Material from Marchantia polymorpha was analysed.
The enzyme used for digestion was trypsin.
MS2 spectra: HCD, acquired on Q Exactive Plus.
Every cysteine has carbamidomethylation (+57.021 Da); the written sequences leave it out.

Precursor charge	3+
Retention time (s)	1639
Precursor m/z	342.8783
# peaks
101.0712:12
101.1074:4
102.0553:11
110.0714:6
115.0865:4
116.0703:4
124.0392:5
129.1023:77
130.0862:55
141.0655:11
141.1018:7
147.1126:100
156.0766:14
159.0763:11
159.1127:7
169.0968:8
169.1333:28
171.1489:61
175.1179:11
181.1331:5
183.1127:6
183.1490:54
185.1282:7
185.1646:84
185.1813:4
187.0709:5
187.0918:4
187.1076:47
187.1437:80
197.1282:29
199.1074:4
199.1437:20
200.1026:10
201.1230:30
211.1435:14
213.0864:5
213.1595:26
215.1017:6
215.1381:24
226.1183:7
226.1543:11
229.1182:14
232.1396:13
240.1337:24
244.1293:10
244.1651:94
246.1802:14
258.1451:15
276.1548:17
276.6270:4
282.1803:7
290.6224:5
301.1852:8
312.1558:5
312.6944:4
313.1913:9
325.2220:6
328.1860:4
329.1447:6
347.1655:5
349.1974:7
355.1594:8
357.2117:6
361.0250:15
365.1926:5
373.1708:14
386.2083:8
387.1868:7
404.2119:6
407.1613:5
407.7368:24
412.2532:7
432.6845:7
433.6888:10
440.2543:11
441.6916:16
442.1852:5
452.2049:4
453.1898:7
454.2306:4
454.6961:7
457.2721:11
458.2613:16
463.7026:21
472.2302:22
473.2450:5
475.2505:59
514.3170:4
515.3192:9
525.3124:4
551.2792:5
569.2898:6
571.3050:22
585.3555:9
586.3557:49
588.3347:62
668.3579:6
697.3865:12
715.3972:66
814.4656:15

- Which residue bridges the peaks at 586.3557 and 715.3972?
  The gap is 129.0415, which matches glutamate (E), residue mass 129.0426.

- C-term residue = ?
  Residue: lysine (K).

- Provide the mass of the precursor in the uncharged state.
  Result 1025.613 Da; calc: (m/z − 1.00728) × 3.

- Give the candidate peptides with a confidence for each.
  {"IVVEKDPVK": "99%"}

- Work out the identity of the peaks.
  101.1074: immonium K | 102.0553: immonium E | 129.1023: y1-H2O | 130.0862: y1-NH3 | 147.1126: y1 | 185.1646: a2 | 213.1595: b2 | 246.1802: y2 | 312.1558: internal-DPV | 325.2220: y3-H2O | 328.1860: internal-VVE | 349.1974: y6-H2O^2 | 355.1594: internal-EKD-H2O | 357.2117: internal-VEK | 373.1708: internal-EKD | 407.7368: y7^2 | 440.2543: y4-H2O | 457.2721: y8^2 | 458.2613: y4 | 586.3557: y5 | 697.3865: y6-H2O | 715.3972: y6 | 814.4656: y7

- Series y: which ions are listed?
  y1, y2, y4, y5, y6, y7 and y8.